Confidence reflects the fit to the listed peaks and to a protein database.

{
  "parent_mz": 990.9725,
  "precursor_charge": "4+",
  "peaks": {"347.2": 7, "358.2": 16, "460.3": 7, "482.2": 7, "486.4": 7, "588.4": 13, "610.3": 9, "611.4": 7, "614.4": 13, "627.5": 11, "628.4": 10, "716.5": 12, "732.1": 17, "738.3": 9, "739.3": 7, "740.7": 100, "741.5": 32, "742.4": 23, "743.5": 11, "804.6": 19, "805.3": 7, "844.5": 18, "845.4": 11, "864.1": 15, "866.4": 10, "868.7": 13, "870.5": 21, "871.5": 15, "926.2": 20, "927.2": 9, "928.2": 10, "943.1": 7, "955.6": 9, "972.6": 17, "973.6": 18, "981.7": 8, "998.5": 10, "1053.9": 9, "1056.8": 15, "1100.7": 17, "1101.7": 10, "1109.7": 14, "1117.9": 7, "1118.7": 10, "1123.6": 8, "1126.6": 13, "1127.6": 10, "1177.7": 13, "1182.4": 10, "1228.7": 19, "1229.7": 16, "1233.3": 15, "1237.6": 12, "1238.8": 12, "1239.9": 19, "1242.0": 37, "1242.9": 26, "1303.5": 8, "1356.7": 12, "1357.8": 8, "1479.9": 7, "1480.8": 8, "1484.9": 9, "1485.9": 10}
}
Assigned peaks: [(358.2, "y3"), (486.4, "y4"), (614.4, "y5"), (742.4, "y6"), (870.5, "y7"), (998.5, "y8"), (1126.6, "y9"), (1479.9, "y12"), (740.7, "y12(2+)"), (804.6, "y13(2+)"), (868.7, "y14(2+)"), (926.2, "y15(2+)"), (1117.9, "y18(2+)"), (1182.4, "y19(2+)"), (1303.5, "y21(2+)"), (347.2, "b3"), (460.3, "b4"), (588.4, "b5"), (716.5, "b6"), (844.5, "b7"), (972.6, "b8"), (1100.7, "b9"), (1228.7, "b10"), (1356.7, "b11"), (1484.9, "b12"), (1177.7, "b19(2+)"), (1242.0, "b20(2+)"), (1237.6, "y10-NH3"), (955.6, "b8-NH3"), (743.5, "y6 M+1"), (845.4, "b7 M+1"), (871.5, "y7 M+1"), (1101.7, "b9 M+1"), (1127.6, "y9 M+1"), (1229.7, "b10 M+1"), (1357.8, "b11 M+1"), (1480.8, "y12 M+1"), (1485.9, "b12 M+1")]
Best candidate: FQALQQQQQQQQNQQQQN(+0.98)QQPQQQQQQQQNPK
ID confidence: long shot
Other candidates: FQALQQQQQQQQNQQQQ(+0.98)NQQPQQQQQQQQNPK (long shot); FQALQQQQQQQQNQQQ(+0.98)QNQQPQQQQQQQQNPK (long shot); FQALQQQQQQQQNQQQQNQ(+0.98)QPQQQQQQQQNPK (long shot)
Measured neutral mass: 3959.861 Da

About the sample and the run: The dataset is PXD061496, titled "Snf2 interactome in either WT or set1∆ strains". The sample comes from Saccharomyces cerevisiae. Sample conditions: material: Snf2-GFP affinity purification; extract: GFP nanobody pull-down, in-gel trypsin digest. Cleaved with trypsin. The measurements were made on Orbitrap Fusion. Low-resolution MS/MS; allow 0.5 m/z on fragment masses.